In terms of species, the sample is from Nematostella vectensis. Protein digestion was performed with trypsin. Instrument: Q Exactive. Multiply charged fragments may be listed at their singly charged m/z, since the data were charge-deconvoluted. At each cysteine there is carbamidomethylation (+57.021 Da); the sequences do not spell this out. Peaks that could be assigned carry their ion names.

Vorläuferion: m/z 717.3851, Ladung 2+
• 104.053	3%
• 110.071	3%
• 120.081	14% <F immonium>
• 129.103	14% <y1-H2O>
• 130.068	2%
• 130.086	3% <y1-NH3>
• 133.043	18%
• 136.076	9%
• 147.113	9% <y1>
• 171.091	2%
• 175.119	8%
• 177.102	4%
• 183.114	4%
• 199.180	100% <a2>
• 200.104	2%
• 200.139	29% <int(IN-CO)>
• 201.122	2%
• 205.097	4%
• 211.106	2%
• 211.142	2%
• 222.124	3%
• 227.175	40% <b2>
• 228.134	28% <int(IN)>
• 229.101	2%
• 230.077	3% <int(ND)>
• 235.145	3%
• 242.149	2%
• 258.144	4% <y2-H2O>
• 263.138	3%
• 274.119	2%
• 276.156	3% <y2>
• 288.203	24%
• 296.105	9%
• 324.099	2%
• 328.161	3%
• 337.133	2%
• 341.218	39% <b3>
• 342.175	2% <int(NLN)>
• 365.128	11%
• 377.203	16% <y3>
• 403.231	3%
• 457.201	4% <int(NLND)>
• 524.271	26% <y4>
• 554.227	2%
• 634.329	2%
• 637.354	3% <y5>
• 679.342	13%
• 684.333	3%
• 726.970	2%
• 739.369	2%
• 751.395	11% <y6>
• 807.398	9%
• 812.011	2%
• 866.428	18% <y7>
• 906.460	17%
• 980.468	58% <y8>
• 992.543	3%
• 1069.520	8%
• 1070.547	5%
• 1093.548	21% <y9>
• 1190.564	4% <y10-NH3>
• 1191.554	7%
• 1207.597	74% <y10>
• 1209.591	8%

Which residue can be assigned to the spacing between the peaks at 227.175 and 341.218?
Observed difference: 114.043. Matching residue: asparagine (N). Residue mass: 114.043.

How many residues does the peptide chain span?
It contains 12 residues.

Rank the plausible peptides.
  IINLNDNIFTEK - 0.99

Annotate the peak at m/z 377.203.
The peak at m/z 377.203 belongs to y3, i.e. the last 3 residues (TEK), charge 1+.

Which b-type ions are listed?
b2 and b3.